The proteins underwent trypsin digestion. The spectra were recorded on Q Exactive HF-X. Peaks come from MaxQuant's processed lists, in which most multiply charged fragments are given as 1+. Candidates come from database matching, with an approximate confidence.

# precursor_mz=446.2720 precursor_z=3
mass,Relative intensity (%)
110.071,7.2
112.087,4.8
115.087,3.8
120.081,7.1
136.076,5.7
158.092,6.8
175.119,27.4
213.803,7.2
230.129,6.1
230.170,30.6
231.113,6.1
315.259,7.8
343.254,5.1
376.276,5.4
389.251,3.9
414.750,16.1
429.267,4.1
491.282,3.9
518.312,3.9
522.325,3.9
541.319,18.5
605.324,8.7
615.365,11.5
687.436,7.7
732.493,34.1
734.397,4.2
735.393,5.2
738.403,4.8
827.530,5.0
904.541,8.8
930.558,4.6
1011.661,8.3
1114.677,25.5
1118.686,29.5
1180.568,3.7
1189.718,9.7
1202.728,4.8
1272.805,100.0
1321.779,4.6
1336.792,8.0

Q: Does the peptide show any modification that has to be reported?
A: Yes, list a TMT 6/10/11-plex tag on the N-terminus, oxidation on M2 and a TMT 6/10/11-plex tag on K5.

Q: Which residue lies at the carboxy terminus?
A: The residue is arginine (R).

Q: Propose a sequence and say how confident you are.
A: (tmt)-LM(ox)DIK(tmt)SR [0.95]

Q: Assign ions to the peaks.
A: 112.09 imm(R-NH3), 158.09 y(1)-NH3, 175.12 y(1), 230.17 cleaved tag, 315.26 a(1), 343.25 b(1), 541.32 b(3)-CH4SO, 605.32 b(3), 732.49 y(4), 930.56 y(6)-CH4SO, 1011.66 b(5)-CH4SO

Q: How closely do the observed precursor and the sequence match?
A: Taking 446.2723 as the calculated m/z, the error equals -0.6 ppm.

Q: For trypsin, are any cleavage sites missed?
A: 1, C-terminal to K5.